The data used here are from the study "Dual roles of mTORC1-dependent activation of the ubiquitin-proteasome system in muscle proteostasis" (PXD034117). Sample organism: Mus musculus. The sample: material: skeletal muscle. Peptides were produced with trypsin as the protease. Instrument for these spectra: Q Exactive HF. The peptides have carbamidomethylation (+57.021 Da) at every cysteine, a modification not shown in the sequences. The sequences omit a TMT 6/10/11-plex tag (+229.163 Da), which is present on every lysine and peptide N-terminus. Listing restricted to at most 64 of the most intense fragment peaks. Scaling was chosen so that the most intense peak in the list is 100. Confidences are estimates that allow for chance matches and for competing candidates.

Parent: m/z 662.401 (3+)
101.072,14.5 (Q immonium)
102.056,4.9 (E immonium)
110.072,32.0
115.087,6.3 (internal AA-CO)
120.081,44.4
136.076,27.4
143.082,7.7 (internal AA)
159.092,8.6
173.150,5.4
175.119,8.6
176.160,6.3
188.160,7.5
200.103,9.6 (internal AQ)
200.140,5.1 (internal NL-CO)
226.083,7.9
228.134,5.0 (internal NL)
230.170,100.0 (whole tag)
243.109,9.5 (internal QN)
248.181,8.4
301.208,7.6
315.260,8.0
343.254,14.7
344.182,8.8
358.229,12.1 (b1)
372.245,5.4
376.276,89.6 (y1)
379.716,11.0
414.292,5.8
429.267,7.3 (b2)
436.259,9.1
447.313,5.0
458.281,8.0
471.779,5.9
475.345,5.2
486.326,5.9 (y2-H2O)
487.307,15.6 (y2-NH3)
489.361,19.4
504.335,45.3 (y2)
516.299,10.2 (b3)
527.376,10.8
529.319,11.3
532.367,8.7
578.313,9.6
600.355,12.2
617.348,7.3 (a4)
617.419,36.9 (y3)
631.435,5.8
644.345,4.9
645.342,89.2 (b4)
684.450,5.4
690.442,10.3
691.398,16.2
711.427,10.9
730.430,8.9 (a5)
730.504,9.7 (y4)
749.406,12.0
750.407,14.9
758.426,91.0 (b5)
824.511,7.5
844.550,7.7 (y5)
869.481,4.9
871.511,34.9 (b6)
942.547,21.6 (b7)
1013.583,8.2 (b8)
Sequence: QASEILAAQNLLQK, almost certain
Modified residues: only the fixed ones | Explained intensity: 62% | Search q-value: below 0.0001 | Neutral mass: 1984.181 Da | Residues the ladder does not order: none